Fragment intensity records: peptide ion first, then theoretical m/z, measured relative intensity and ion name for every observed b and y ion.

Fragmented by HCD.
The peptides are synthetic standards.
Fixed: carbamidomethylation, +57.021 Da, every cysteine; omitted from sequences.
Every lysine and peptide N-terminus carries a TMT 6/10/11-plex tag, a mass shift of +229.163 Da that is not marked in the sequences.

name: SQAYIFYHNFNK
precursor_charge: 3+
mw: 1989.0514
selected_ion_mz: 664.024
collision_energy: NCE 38
peaks:
  317.202: 6  # b1
  376.276: 43  # y1
  444.748: 18  # y5^2+
  445.261: 19  # b2
  490.319: 38  # y2
  516.298: 54  # b3
  620.322: 6  # b8^2+
  637.387: 50  # y3
  677.343: 7  # b9^2+
  679.361: 100  # b4
  751.430: 70  # y4
  792.445: 88  # b5
  888.489: 22  # y5
  939.514: 68  # b6
  1051.552: 6  # y6
  1102.577: 23  # b7
  1198.621: 3  # y7

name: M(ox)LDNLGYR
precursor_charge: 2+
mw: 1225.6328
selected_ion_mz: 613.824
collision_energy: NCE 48
peaks:
  175.119: 100  # y1
  338.182: 14  # y2
  377.206: 7  # b1
  395.204: 14  # y3
  508.288: 21  # y4
  622.331: 90  # y5
  719.360: 9  # b4
  737.358: 21  # y6
  832.444: 4  # b5
  850.442: 17  # y7

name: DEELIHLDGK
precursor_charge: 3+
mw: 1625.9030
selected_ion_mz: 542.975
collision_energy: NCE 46
peaks:
  345.197: 13  # b1
  376.276: 4  # y1
  399.737: 1  # y5^2+
  433.297: 35  # y2
  474.240: 27  # b2
  548.324: 27  # y3
  603.282: 100  # b3
  661.408: 16  # y4
  716.366: 51  # b4
  798.467: 3  # y5
  829.450: 11  # b5

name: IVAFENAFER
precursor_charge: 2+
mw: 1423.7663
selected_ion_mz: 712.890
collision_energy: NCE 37
peaks:
  175.119: 94  # y1
  304.162: 8  # y2
  343.254: 100  # b1
  442.323: 52  # b2
  451.230: 6  # y3
  513.360: 53  # b3
  522.267: 10  # y4
  636.310: 36  # y5
  660.428: 36  # b4
  765.353: 9  # y6
  789.471: 39  # b5
  903.514: 27  # b6
  912.421: 16  # y7
  974.551: 25  # b7
  983.458: 36  # y8
  1082.526: 59  # y9
  1121.619: 6  # b8
  1250.662: 10  # b9

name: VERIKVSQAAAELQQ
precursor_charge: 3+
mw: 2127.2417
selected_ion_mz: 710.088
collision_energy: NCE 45
peaks:
  147.076: 47  # y1
  275.135: 4  # y2
  307.695: 3  # b3^2+
  329.239: 11  # b1
  458.281: 11  # b2
  542.866: 11  # b5^2+
  592.400: 8  # b6^2+
  614.382: 6  # b3
  635.916: 22  # b7^2+
  699.945: 97  # b8^2+
  727.466: 24  # b4
  735.464: 100  # b9^2+
  770.982: 80  # b10^2+
  806.501: 25  # b11^2+
  871.022: 10  # b12^2+
  1270.825: 2  # b7
  1398.883: 1  # b8

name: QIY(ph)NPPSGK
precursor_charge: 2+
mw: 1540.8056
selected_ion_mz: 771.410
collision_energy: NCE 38
peaks:
  309.195: 1  # y4^2+
  357.721: 4  # y5^2+
  358.229: 70  # b1
  376.276: 12  # y1
  433.297: 15  # y2
  471.313: 32  # b2
  520.329: 7  # y3
  617.382: 31  # y4
  714.435: 100  # y5
  925.438: 5  # b5
  1071.507: 6  # y7
  1184.591: 7  # y8

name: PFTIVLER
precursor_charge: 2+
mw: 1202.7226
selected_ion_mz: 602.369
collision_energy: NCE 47
peaks:
  175.119: 100  # y1
  304.162: 10  # y2
  327.223: 2  # b1
  417.246: 9  # y3
  474.291: 24  # b2
  516.314: 11  # y4
  575.339: 68  # b3
  629.398: 5  # y5
  688.423: 35  # b4
  730.446: 6  # y6
  787.492: 11  # b5
  877.514: 3  # y7
  900.576: 1  # b6